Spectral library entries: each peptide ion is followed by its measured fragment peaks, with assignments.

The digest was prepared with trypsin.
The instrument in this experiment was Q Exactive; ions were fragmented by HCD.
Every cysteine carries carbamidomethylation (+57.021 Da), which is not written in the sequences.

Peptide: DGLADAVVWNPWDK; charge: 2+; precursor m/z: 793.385
120.081 15, 129.103 7 = y1-18, 130.087 5 = y1-17, 136.076 5, 143.118 5 = GL-28 internal, 147.113 8 = y1, 157.099 4, 159.078 3 = AD-28 internal
159.093 6 = imm W, 167.083 3, 171.113 7 = GL internal, 173.056 5 = b2, 175.120 3, 185.130 3 = LA internal, 187.072 6 = AD internal, 197.130 3
199.073 2, 212.105 3 = NP internal, 215.141 3, 217.084 4, 227.105 3, 228.136 3, 231.171 3, 233.166 3
238.120 4, 240.099 4, 240.136 3, 242.150 6 = GLA internal, 244.094 4, 256.146 5 = PW-28 internal, 258.110 9 = ADA internal, 258.147 18 = a3
262.140 13 = y2, 268.131 3 = b3-18, 270.147 3, 277.121 3, 284.139 8 = PW internal, 286.140 49 = b3, 300.158 4 = LAD internal, 301.130 5 = WN internal
311.172 5, 312.156 6, 323.137 6, 326.173 4, 327.206 3, 329.184 6 = a4, 339.169 4 = b4-18, 341.110 3
341.148 12, 357.178 22 = b4, 359.121 3, 373.138 4, 385.207 5 = DAVV internal, 398.185 4 = WNP internal, 399.167 19 = PWD internal, 401.169 2
408.229 3, 417.180 3, 426.192 7, 428.211 3, 436.225 3, 441.253 3, 444.212 3 = a5, 448.222 9 = y3
454.186 12, 456.251 4, 472.205 12 = b5, 486.294 4, 497.244 3, 498.223 3, 513.214 4 = NPWD internal, 515.247 5 = a6
525.228 7 = b6-18, 525.364 6, 526.250 6, 527.266 10 = y4-18, 543.240 17 = b6, 545.274 100 = y4, 553.270 3, 571.281 5
582.294 3, 597.290 5, 614.317 4 = a7, 624.302 5 = b7-18, 626.335 3, 641.308 4 = y5-18, 642.304 18 = b7, 659.316 32 = y5
710.353 3, 741.379 4 = b8, 781.385 7, 798.363 3, 831.471 3, 845.396 36 = y6, 927.451 3 = b9, 944.466 47 = y7
1043.535 23 = y8, 1114.571 12 = y9, 1229.607 17 = y10, 1300.631 11 = y11
Confidence in the match: secure, 99%

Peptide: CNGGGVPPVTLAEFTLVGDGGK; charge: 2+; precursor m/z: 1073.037
169.134 3 = VP-28 internal, 184.072 2, 197.129 3 = VP internal, 204.087 3, 230.061 5, 238.119 4, 243.146 3 = y3-18, 258.055 4 = b2-17
261.157 15 = y3, 266.187 2, 269.088 5, 271.140 2 = GGGV internal, 275.082 11 = b2, 281.089 6, 286.115 17 = NGGG internal, 294.182 11 = VPP internal
298.177 3 = PVT internal, 315.077 2 = b3-17, 323.136 3, 329.129 6, 332.103 8 = b3, 338.110 21, 340.163 9, 344.103 3
355.137 3, 357.189 3, 368.157 13, 369.123 2, 372.097 5 = b4-17, 376.185 3 = y4, 377.223 4, 384.099 3
385.184 8, 386.147 4, 389.126 3 = b4, 392.158 3, 395.230 9 = PPVT internal, 398.152 3, 401.127 3, 402.211 3
409.184 5, 411.109 2, 412.095 3, 426.146 11, 428.137 6 = b5-18, 429.120 33 = b5-17, 433.205 23 = y5, 437.180 10
443.172 5, 446.147 11 = b5, 464.288 2, 480.320 3, 482.185 4, 483.167 13, 490.303 3, 499.210 5
500.194 40, 508.316 7 = PPVTL internal, 510.177 5, 517.220 27 = a6, 519.218 2, 526.173 2, 527.205 10 = b6-18, 528.189 33 = b6-17
532.275 13 = y6, 545.215 11 = b6, 579.353 7 = PPVTLA internal, 614.275 3, 645.359 6 = y7, 708.397 11, 746.407 9 = y8, 752.405 2 = y15^2
758.413 4, 772.467 5, 791.932 4 = y16-18^2, 800.936 82 = y16^2, 838.403 3, 855.463 8, 857.477 3, 875.493 2
893.477 10 = y9, 938.506 5, 939.496 3, 946.969 2, 956.513 8, 1022.519 10 = y10, 1041.600 2, 1051.586 7
1069.591 8, 1093.557 13 = y11, 1150.656 3, 1168.666 14, 1206.641 6 = y12, 1307.689 14 = y13, 1340.714 16, 1406.752 4 = y14
1503.812 11 = y15, 1582.843 7 = y16-18, 1584.845 3, 1600.867 100 = y16
Confidence in the match: secure, 99%

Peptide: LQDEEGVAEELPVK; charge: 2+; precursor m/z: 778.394
110.072 11, 120.081 12, 129.103 26 = y1-18, 131.118 49, 136.076 18, 147.113 36 = y1, 169.134 26, 172.078 12
172.096 11, 175.120 10, 183.065 15, 185.092 14, 199.147 11, 201.123 13, 208.098 14, 208.768 14
209.481 11, 210.032 11, 211.536 11, 225.124 26 = b2-17, 242.150 65 = b2, 244.093 32 = QD internal, 246.134 21, 321.053 13
343.234 100 = y3, 357.178 28 = b3, 374.120 20 = DEE internal, 377.812 14, 423.183 16, 456.319 41 = y4, 714.406 22 = y6, 785.441 62 = y7
941.532 45 = y9, 1070.592 25, 1314.644 43 = y12, 1315.653 46 = y12 M+1, 1318.708 21
Confidence in the match: secure, 99%

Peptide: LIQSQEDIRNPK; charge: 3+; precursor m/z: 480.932
101.071 31 = imm Q, 102.055 28 = imm E, 105.066 6, 110.071 48, 115.051 13, 120.081 19, 126.055 6, 127.051 6
129.103 48 = y1-18, 130.051 11, 130.066 10, 130.087 20 = y1-17, 133.044 8, 133.199 5, 136.076 29, 136.085 5
141.103 9, 143.119 7, 147.113 17 = y1, 148.061 12, 157.097 6, 158.093 8, 167.303 5, 171.078 10
173.129 7, 175.120 16, 179.049 6, 193.509 6, 199.181 100 = a2, 201.124 13, 216.099 14, 223.110 11
227.176 21 = b2, 230.079 13, 235.120 13, 241.082 7, 244.166 23 = y2, 289.164 6, 309.121 8, 314.202 15 = y5^2
315.167 8, 335.851 6, 358.210 7 = y3, 373.185 6, 400.185 7, 401.191 10, 443.202 6, 449.690 8
451.261 8, 488.260 13, 500.271 7 = y8^2, 514.312 9 = y4, 543.781 37 = y9^2, 559.263 7, 560.300 7, 583.254 21
590.298 13, 598.807 29 = y10-18^2, 599.303 66, 604.345 12, 607.814 30 = y10^2, 616.323 30, 617.320 45, 627.396 20 = y5
635.334 7, 653.852 8, 664.351 20 = y11^2, 666.373 7, 673.664 6, 688.304 16, 726.374 9, 742.423 12 = y6
768.008 7, 871.465 21 = y7, 1086.529 8
Confidence in the match: secure, 99%

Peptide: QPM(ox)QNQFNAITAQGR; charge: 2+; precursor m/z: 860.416
120.082 6 = imm F, 123.098 4, 126.055 16, 127.039 12, 129.055 6, 129.103 15, 132.691 5, 136.076 11
138.055 28, 145.051 6, 147.113 8, 156.078 6, 161.845 6, 165.069 6, 168.065 8, 183.066 28
186.077 8, 191.081 11, 201.076 15, 204.087 32, 208.109 22 = b2-18, 231.098 7, 232.141 29 = y2, 257.103 10
272.173 13, 275.110 9, 276.102 9 = M(ox)Q internal, 356.129 21 = b3-17, 360.200 20 = y3, 373.162 10, 431.237 29 = y4, 445.248 11
532.284 58 = y5, 594.952 10, 598.230 12 = b5-17, 645.371 25 = y6, 679.455 10, 716.406 26 = y7, 819.412 100, 830.445 45 = y8
842.450 11, 851.408 33 = precursor-18^2, 977.520 36 = y9, 1088.554 11 = y10-17, 1102.571 13, 1105.568 17 = y10, 1219.620 26 = y11, 1432.728 12
Confidence in the match: secure, 99%

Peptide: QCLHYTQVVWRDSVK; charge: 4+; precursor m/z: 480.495
136.076 95 = imm Y, 147.113 79 = y1, 159.092 12 = imm W, 166.062 14, 171.150 13, 173.129 100, 175.119 26, 183.113 12
183.150 13, 200.140 13, 201.124 30, 223.157 17 = LH-28 internal, 230.114 25 = TQ internal, 234.124 13, 237.124 11, 244.074 30
246.128 11, 246.182 11 = y2, 247.122 38, 251.151 44 = LH internal, 261.119 15 = b4-18^2, 271.086 13 = b2-18, 272.070 34 = b2-17, 273.135 11 = HY-28 internal
301.129 20 = HY internal, 317.219 16, 333.215 30 = y3, 345.226 19, 361.199 65, 370.718 25, 374.184 12 = a3, 375.201 12
384.170 35 = b3-18, 384.663 13, 385.166 14, 393.176 25 = b6-18^2, 393.672 16, 395.714 23 = y6^2, 417.226 12, 423.710 57
445.250 50 = y7^2, 446.236 48, 457.203 16 = b7-18^2, 458.311 19, 470.784 41, 471.286 51, 476.244 25 = precursor-17^4, 486.224 15
493.238 22, 494.221 35, 494.784 39 = y8^2, 506.604 21 = y12^3, 521.231 53 = b4-18, 522.217 73 = b4-17, 541.310 33, 549.809 12 = y9-18^2
550.302 41 = y9-17^2, 557.290 11, 558.810 19 = y9^2, 559.345 37, 560.360 22, 604.344 14 = y5, 609.337 27 = y10^2, 609.837 28 = y10^2 M+1
616.321 19, 630.384 44, 640.375 23, 644.315 27, 662.329 29, 682.360 13 = y11-17^2, 685.277 23 = b5-17, 690.873 27 = y11^2
691.368 32, 715.391 28, 717.410 19, 741.420 38, 743.374 22, 749.361 55, 755.404 16, 758.445 48
760.428 14, 768.312 35, 772.420 12, 773.400 20 = y6-17, 785.358 12, 786.321 23 = b6-17, 787.335 13, 790.424 64 = y6
803.350 18 = b6, 820.382 12, 829.391 12, 842.454 12, 846.405 19, 872.465 13 = y7-17, 883.468 24, 889.491 55 = y7
896.369 12, 914.389 23 = b7-17, 988.559 25 = y8, 1014.453 11
Confidence in the match: secure, 99%